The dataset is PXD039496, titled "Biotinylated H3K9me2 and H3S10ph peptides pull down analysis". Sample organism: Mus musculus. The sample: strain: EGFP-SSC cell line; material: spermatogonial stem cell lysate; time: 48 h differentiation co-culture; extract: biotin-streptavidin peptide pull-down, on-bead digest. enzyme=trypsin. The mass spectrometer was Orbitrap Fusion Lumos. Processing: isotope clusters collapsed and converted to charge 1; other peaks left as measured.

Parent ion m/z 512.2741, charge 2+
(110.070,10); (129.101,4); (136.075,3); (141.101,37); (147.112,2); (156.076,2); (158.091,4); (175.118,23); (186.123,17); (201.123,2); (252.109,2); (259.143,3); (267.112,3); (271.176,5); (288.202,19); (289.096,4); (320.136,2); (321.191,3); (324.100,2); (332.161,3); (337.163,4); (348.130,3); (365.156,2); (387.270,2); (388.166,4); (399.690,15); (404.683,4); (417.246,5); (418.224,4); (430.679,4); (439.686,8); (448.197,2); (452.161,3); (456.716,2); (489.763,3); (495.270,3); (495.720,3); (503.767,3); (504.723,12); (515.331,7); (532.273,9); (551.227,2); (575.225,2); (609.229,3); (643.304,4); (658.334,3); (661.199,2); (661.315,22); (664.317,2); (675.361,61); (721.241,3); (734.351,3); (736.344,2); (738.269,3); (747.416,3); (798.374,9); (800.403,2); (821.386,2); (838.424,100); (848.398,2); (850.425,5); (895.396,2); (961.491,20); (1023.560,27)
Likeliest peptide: [Carbamidomethyl]-KYC[Carbamidomethyl]QVIR [high, 85%] / K[Carbamidomethyl]YC[Carbamidomethyl]QVIR [very low, 5%]
Too few site-determining ions to place the modification firmly.
Elemental formula: C44H74N14O12S; Monoisotopic mass: 1022.5331 Da; Mass error: +0.5 ppm; Share of listed intensity explained: 51%; Bonds covered: 6 of 6; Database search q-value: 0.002; From protein: Large ribosomal subunit protein uL3 (Rpl3, P27659); Taxon: Mus musculus; Residues the ladder does not order: none
Interpreted peaks (top candidate): 838.42: y6+ | 675.36: y5+ | 175.12: y1+ | 288.20: y2+ | 186.12: b1+ | 515.33: y4+ | 271.18: y2-NH3+ | 388.17: int(C[Carbamidomethyl]QV) | 289.10: int(C[Carbamidomethyl]Q) | 158.09: y1-NH3+ | 136.08: immonium Y | 503.77: prec-NH3++ | 658.33: y5-NH3+ | 332.16: b2-NH3+ | 321.19: a2+ | 452.16: int(YC[Carbamidomethyl]Q) | 551.23: int(YC[Carbamidomethyl]QV) | 821.39: y6-NH3+ | 324.10: int(YC[Carbamidomethyl]) | 387.27: y3+ | 736.34: b5+